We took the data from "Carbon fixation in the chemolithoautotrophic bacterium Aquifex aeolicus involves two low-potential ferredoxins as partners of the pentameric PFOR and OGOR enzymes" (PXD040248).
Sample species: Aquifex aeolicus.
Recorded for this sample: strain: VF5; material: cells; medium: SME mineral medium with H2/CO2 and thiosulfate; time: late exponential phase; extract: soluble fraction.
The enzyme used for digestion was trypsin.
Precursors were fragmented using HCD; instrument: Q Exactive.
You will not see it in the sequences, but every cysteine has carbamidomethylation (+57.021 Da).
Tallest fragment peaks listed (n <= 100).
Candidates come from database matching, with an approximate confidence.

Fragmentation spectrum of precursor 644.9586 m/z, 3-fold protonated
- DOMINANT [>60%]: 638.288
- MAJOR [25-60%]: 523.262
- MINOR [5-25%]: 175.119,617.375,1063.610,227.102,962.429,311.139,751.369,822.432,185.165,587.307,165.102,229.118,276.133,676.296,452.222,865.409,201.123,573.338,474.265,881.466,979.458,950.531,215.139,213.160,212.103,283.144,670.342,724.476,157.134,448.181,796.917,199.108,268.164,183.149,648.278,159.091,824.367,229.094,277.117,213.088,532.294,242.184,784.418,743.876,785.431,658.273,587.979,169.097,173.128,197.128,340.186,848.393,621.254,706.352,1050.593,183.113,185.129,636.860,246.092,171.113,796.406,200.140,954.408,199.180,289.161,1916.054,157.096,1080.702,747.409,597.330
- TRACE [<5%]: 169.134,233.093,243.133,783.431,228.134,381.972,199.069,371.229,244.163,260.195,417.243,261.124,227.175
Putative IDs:
1) FQGDLDFMNNIDAYNR	confident
Mods: none
Formula: C84H121N23O28S
Precursor mass error: +3.5 ppm
Matched intensity: 37%
Cleavages seen: 11 of 15
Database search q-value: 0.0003
Assigned peaks:
- 175.12: y1
- 276.13: b2
- 289.16: y2
- 311.14: y5-17^2
- 448.18: b4
- 452.22: y3
- 523.26: y4
- 621.25: y5-17
- 638.29: y5
- 658.27: b6-18
- 676.30: b6
- 751.37: y6
- 848.39: y7-17
- 865.41: y7
- 954.41: b8
- 962.43: y8-17
- 979.46: y8